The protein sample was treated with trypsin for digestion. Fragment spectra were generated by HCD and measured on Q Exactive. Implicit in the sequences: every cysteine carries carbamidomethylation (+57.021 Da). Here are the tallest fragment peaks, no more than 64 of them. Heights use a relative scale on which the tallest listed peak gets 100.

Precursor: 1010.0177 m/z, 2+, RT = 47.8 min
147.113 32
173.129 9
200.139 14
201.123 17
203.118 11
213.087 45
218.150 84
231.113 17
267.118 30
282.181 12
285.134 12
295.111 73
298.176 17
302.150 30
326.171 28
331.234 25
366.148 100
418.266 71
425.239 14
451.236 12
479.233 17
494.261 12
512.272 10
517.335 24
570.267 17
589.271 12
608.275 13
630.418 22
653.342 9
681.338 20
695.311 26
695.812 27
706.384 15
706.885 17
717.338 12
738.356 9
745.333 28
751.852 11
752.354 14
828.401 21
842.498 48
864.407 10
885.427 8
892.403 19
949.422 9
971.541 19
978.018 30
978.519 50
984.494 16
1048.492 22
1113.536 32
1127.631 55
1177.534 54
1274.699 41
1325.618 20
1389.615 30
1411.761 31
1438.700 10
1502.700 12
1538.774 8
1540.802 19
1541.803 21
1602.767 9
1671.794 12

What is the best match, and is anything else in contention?
* M[Oxidation]FAIEHFGVEPDIVSIAK | 99%

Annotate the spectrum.
147.113: y1 +K, 218.150: y2 +A, 331.234: y3 +I, 418.266: y4 +S, 517.335: y5 +V, 630.418: y6 +I, 842.498: y8 +PD, 971.541: y9 +E, 1127.631: y11 +GV, 1274.699: y12 +F, 1411.761: y13 +H, 706.384: y13++, 1540.802: y14 +E, 295.111: b2 +M[Oxidation]F, 366.148: b3 +A, 479.233: b4 +I, 608.275: b5 +E, 745.333: b6 +H, 892.403: b7 +F, 949.422: b8 +G, 1048.492: b9 +V, 1177.534: b10 +E, 589.271: b10++, 1389.615: b12 +PD, 695.311: b12++, 1502.700: b13 +I, 751.852: b13++, 200.139: y2-H2O, 201.123: y2-NH3, 231.113: b2-CH4SO, 302.150: b3-CH4SO, 681.338: b6-CH4SO, 828.401: b7-CH4SO, 885.427: b8-CH4SO, 984.494: b9-CH4SO, 1113.536: b10-CH4SO, 1325.618: b12-CH4SO, 1438.700: b13-CH4SO, 267.118: a2, 451.236: a4, 717.338: a6, 864.407: a7, 978.018: precursor-CH4SO++, 213.087: internal PD, 285.134: internal HF, 326.171: internal VEP, 425.239: internal PDIV, 512.272: internal PDIVS, 695.812: b12++ isotope, 706.885: y13++ isotope, 752.354: b13++ isotope, 978.519: precursor-CH4SO++ isotope, 1541.803: y14 isotope